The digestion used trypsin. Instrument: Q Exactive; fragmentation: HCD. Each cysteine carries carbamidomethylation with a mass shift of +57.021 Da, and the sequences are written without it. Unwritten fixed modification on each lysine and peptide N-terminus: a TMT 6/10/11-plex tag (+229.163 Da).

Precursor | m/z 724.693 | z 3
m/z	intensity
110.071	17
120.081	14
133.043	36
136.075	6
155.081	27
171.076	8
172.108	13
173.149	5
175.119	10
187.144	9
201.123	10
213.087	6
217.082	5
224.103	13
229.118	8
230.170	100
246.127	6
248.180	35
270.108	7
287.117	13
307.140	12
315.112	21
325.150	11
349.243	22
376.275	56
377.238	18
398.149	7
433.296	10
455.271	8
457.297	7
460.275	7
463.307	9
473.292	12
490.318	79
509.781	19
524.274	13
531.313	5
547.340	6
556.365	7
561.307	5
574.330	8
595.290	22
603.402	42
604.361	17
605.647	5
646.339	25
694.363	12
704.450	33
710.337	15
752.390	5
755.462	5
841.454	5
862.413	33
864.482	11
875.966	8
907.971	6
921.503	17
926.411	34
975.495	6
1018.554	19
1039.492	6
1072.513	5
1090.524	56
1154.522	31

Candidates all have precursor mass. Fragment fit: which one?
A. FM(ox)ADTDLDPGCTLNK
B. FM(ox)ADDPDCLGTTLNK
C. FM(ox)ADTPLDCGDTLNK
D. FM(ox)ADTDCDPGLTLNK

A fits best.

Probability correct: 0.99
Explained peaks: 376.275: y1 | 490.318: y2 | 603.402: y3 | 704.450: y4 | 864.482: y5 | 921.503: y6 | 1018.554: y7 | 509.781: y7²⁺ | 377.238: b1 | 524.274: b2 | 710.337: b4 | 926.411: b6 | 1039.492: b7 | 1154.522: b8 | 473.292: y2-NH3 | 460.275: b2-CH4SO | 531.313: b3-CH4SO | 646.339: b4-CH4SO | 862.413: b6-CH4SO | 975.495: b7-CH4SO | 1090.524: b8-CH4SO | 349.243: a1 | 270.108: int(DPG) | 315.112: int(PGC) | 120.081: imm. F | 133.043: imm. C(cam) | 230.170: tag ion